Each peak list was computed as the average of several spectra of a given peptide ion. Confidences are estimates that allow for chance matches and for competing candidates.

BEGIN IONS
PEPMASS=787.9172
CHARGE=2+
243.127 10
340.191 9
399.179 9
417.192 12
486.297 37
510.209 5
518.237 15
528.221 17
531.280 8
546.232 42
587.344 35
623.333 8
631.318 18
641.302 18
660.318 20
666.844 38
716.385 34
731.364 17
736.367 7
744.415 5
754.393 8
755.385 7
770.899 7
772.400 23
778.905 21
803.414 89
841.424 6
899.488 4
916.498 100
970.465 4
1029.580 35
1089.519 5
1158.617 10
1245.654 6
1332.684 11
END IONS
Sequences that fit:
1. LESSEIISETPNKK | 99%
Modifications: none | Calculated monoisotopic mass: 1573.8199 Da | Intensity explained: 89% | Cleavages seen: 10 of 13 | Order taken from the database: P11-K14
Ion assignments: 916.498 y(8), 803.414 y(7), 546.232 b(5), 666.844 y(12)++, 486.297 y(4), 1029.580 y(9), 587.344 y(5), 716.385 y(6), 772.400 b(7), 778.905 precursor-H2O++, 641.302 b(6)-H2O, 731.364 y(13)++, 528.221 b(5)-H2O, 518.237 a(5), 417.192 b(4), 1332.684 y(12), 243.127 internal-EI, 1158.617 y(10), 399.179 b(4)-H2O, 340.191 internal-PNK, 623.333 y(11)++, 754.393 b(7)-H2O, 755.385 b(7)-H2O 13C, 1245.654 y(11), 841.424 b(8)-H2O, 1089.519 b(10), 970.465 b(9)-H2O

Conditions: The sample under study is from Zea mays. Precursor fragmentation: CID.